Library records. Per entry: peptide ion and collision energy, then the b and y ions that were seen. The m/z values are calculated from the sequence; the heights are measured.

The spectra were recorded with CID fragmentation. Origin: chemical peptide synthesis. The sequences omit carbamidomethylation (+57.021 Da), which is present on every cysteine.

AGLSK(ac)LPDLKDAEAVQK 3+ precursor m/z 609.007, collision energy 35
242.150 ... 5.0% (b3)
275.171 ... 2.0% (y2)
329.182 ... 4.0% (b4)
355.216 ... 1.0% (b7^2+)
374.240 ... 2.0% (y3)
444.743 ... 4.0% (y8^2+)
445.277 ... 8.0% (y4)
499.287 ... 8.0% (b5)
501.285 ... 44.0% (y9^2+)
533.319 ... 3.0% (b10^2+)
558.798 ... 3.0% (y10^2+)
574.320 ... 5.0% (y5)
590.832 ... 17.0% (b11^2+)
626.351 ... 2.0% (b12^2+)
645.357 ... 5.0% (y6)
663.867 ... 32.0% (y12^2+)
690.872 ... 3.0% (b13^2+)
726.391 ... 4.0% (b14^2+)
748.920 ... 24.0% (y13^2+)
760.384 ... 10.0% (y7)
775.925 ... 4.0% (b15^2+)
792.436 ... 100.0% (y14^2+)
824.451 ... 14.0% (b8)
839.954 ... 7.0% (b16^2+)
848.978 ... 10.0% (y15^2+)
877.488 ... 8.0% (y16^2+)
888.479 ... 1.0% (y8)
937.535 ... 4.0% (b9)
1001.563 ... 1.0% (y9)

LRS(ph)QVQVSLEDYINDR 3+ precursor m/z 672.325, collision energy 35
270.192 ... 2.0% (b2)
290.146 ... 7.0% (y2)
332.663 ... 1.0% (b5^2+)
340.672 ... 3.0% (y5^2+)
396.692 ... 6.0% (b6^2+)
404.189 ... 61.0% (y3)
437.191 ... 2.0% (b3)
446.226 ... 22.0% (b7^2+)
462.707 ... 4.0% (y7^2+)
489.742 ... 21.0% (b8^2+)
517.273 ... 69.0% (y4)
519.249 ... 18.0% (y8^2+)
546.284 ... 30.0% (b9^2+)
562.765 ... 15.0% (y9^2+)
565.249 ... 2.0% (b4)
610.805 ... 78.0% (b10^2+)
612.299 ... 31.0% (y10^2+)
664.318 ... 10.0% (b5)
676.328 ... 1.0% (y11^2+)
680.336 ... 42.0% (y5)
725.862 ... 3.0% (y12^2+)
749.851 ... 33.0% (b12^2+)
792.376 ... 40.0% (b6)
795.363 ... 91.0% (y6)
806.393 ... 48.0% (b13^2+)
863.414 ... 19.0% (b14^2+)
873.391 ... 1.0% (y14^2+)
891.445 ... 36.0% (b7)
920.927 ... 5.0% (b15^2+)
924.406 ... 100.0% (y7)
951.441 ... 2.0% (y15^2+)
978.477 ... 8.0% (b8)
1037.490 ... 22.0% (y8)
1091.561 ... 6.0% (b9)
1124.522 ... 29.0% (y9)
1220.604 ... 1.0% (b10)
1223.590 ... 6.0% (y10)
1335.630 ... 1.0% (b11)

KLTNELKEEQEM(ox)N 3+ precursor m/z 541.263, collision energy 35
280.096 ... 11.0% (y2)
350.205 ... 1.0% (b6^2+)
409.139 ... 10.0% (y3)
414.253 ... 10.0% (b7^2+)
478.774 ... 4.0% (b8^2+)
518.734 ... 6.0% (y8^2+)
586.320 ... 5.0% (b5)
607.325 ... 45.0% (b10^2+)
671.846 ... 29.0% (b11^2+)
699.404 ... 17.0% (b6)
745.364 ... 100.0% (b12^2+)
747.343 ... 4.0% (y12^2+)
795.283 ... 9.0% (y6)
923.378 ... 2.0% (y7)

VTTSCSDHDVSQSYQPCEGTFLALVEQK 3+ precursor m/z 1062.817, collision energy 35
404.214 ... 7.0% (y3)
474.282 ... 1.0% (y8^2+)
503.282 ... 9.0% (y4)
553.316 ... 1.0% (y10^2+)
595.243 ... 2.0% (b11^2+)
616.366 ... 15.0% (y5)
617.838 ... 4.0% (y11^2+)
636.266 ... 2.0% (b6)
659.272 ... 3.0% (b12^2+)
687.404 ... 14.0% (y6)
697.853 ... 10.0% (y12^2+)
702.788 ... 9.0% (b13^2+)
746.379 ... 97.0% (y13^2+)
751.293 ... 5.0% (b7)
784.320 ... 9.0% (b14^2+)
800.488 ... 13.0% (y7)
810.409 ... 12.0% (y14^2+)
848.349 ... 51.0% (b15^2+)
888.352 ... 6.0% (b8)
891.940 ... 4.0% (y15^2+)
896.876 ... 3.0% (b16^2+)
935.456 ... 10.0% (y16^2+)
947.556 ... 13.0% (y8)
976.891 ... 6.0% (b17^2+)
999.485 ... 10.0% (y17^2+)
1003.379 ... 7.0% (b9)
1041.412 ... 100.0% (b18^2+)
1043.001 ... 6.0% (y18^2+)
1048.604 ... 7.0% (y9)
1092.536 ... 1.0% (y19^2+)
1102.447 ... 20.0% (b10)
1105.625 ... 18.0% (y10)
1120.447 ... 4.0% (b20^2+)
1189.479 ... 6.0% (b11)
1193.981 ... 9.0% (b21^2+)
1218.579 ... 2.0% (y21^2+)
1234.668 ... 13.0% (y11)
1250.523 ... 12.0% (b22^2+)
1276.092 ... 4.0% (y22^2+)
1286.042 ... 21.0% (b23^2+)
1317.538 ... 17.0% (b12)
1319.608 ... 5.0% (y23^2+)
1342.584 ... 23.0% (b24^2+)
1392.118 ... 36.0% (b25^2+)
1394.698 ... 13.0% (y12)
1399.623 ... 4.0% (y24^2+)
1404.570 ... 9.0% (b13)
1443.139 ... 3.0% (y25^2+)
1456.639 ... 11.0% (b26^2+)
1491.751 ... 88.0% (y13)
1493.663 ... 18.0% (y26^2+)
1520.669 ... 12.0% (b27^2+)
1567.633 ... 16.0% (b14)
1619.810 ... 7.0% (y14)
1695.692 ... 41.0% (b15)

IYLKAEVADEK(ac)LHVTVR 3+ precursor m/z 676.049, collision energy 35
274.187 ... 5.0% (y2)
277.155 ... 20.0% (b2)
306.185 ... 5.0% (y5^2+)
359.710 ... 6.0% (b6^2+)
362.727 ... 3.0% (y6^2+)
375.235 ... 30.0% (y3)
390.239 ... 7.0% (b3)
444.763 ... 1.0% (b8^2+)
447.780 ... 11.0% (y7^2+)
474.303 ... 37.0% (y4)
502.277 ... 2.0% (b9^2+)
512.301 ... 29.0% (y8^2+)
518.334 ... 4.0% (b4)
566.798 ... 2.0% (b10^2+)
569.814 ... 22.0% (y9^2+)
589.371 ... 12.0% (b5)
605.333 ... 50.0% (y10^2+)
611.362 ... 68.0% (y5)
651.851 ... 9.0% (b11^2+)
654.867 ... 29.0% (y11^2+)
708.393 ... 2.0% (b12^2+)
718.413 ... 8.0% (b6)
719.388 ... 31.0% (y12^2+)
724.446 ... 36.0% (y6)
754.907 ... 100.0% (y13^2+)
776.922 ... 15.0% (b13^2+)
817.482 ... 9.0% (b7)
818.954 ... 63.0% (y14^2+)
826.456 ... 9.0% (b14^2+)
875.497 ... 58.0% (y15^2+)
876.980 ... 20.0% (b15^2+)
888.519 ... 5.0% (b8)
894.552 ... 16.0% (y7)
926.514 ... 6.0% (b16^2+)
957.028 ... 6.0% (y16^2+)
1003.546 ... 11.0% (b9)
1023.595 ... 7.0% (y8)
1132.589 ... 3.0% (b10)
1138.621 ... 8.0% (y9)
1209.659 ... 5.0% (y10)
1302.694 ... 2.0% (b11)
1308.727 ... 1.0% (y11)
1415.778 ... 3.0% (b12)